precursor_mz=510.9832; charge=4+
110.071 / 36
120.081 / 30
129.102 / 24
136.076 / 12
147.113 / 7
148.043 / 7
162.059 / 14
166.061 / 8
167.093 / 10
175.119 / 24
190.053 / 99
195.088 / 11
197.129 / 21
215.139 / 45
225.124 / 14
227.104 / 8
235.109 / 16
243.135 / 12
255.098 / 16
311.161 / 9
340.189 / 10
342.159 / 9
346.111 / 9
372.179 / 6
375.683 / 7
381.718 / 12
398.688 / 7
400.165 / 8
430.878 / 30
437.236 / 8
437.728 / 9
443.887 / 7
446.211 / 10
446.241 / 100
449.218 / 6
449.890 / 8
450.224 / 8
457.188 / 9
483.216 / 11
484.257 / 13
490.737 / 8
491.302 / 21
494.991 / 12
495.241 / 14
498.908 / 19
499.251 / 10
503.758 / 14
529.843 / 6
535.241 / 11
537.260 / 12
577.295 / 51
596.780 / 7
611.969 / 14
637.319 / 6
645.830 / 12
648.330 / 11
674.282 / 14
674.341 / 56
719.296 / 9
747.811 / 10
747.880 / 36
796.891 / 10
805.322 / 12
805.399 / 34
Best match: (ac)-M(ox)ELDFGHFDERDKTSR
Match confidence: 0.99
Share of listed intensity explained: 64% | Source protein: Neuronal migration protein doublecortin (DCX, O43602) | Residues: 1-16 | Species: Homo sapiens | Residues the ladder does not order: E2-L3, R11-D12, K13-S15
Interpreted peaks:
110.071 / 36 = imm(H)
120.081 / 30 = imm(F)
129.102 / 24 = ?
136.076 / 12 = ?
147.113 / 7 = ?
148.043 / 7 = ?
162.059 / 14 = a1
166.061 / 8 = ?
167.093 / 10 = internal GH-CO
175.119 / 24 = y1
190.053 / 99 = b1
195.088 / 11 = internal GH
197.129 / 21 = ?
215.139 / 45 = ?
225.124 / 14 = internal EL-H2O
227.104 / 8 = ?
235.109 / 16 = ?
243.135 / 12 = internal EL
255.098 / 16 = ?
311.161 / 9 = ?
340.189 / 10 = ?
342.159 / 9 = internal FGH
346.111 / 9 = ?
372.179 / 6 = ?
375.683 / 7 = ?
381.718 / 12 = y6 2+
398.688 / 7 = ?
400.165 / 8 = internal HFD
430.878 / 30 = y10 3+
437.236 / 8 = y7-H2O 2+
437.728 / 9 = y7-NH3 2+
443.887 / 7 = ?
446.211 / 10 = ?
446.241 / 100 = y7 2+
449.218 / 6 = ?
449.890 / 8 = y11 3+
450.224 / 8 = y11 3+ 13C
457.188 / 9 = internal DFGH
483.216 / 11 = b4-CH4SO
484.257 / 13 = ?
490.737 / 8 = ?
491.302 / 21 = y4
494.991 / 12 = prec-CH4SO 4+
495.241 / 14 = y8-NH3 2+
498.908 / 19 = y12 3+
499.251 / 10 = ?
503.758 / 14 = y8 2+
529.843 / 6 = ?
535.241 / 11 = ?
537.260 / 12 = y13 3+
577.295 / 51 = y9 2+
596.780 / 7 = ?
611.969 / 14 = ?
637.319 / 6 = y10-NH3 2+
645.830 / 12 = y10 2+
648.330 / 11 = ?
674.282 / 14 = ?
674.341 / 56 = y11 2+
719.296 / 9 = ?
747.811 / 10 = ?
747.880 / 36 = y12 2+
796.891 / 10 = ?
805.322 / 12 = ?
805.399 / 34 = ?

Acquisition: The sample under study is from Homo sapiens. Recorded for this sample: clinical group: histologically normal; time: adult; material: frontal cortex; extract: basic reversed-phase peptide fractionation; method: basic reversed-phase fractionation, LTQ Orbitrap Elite; fraction: 17. The sample was digested using trypsin. Frag. method: HCD.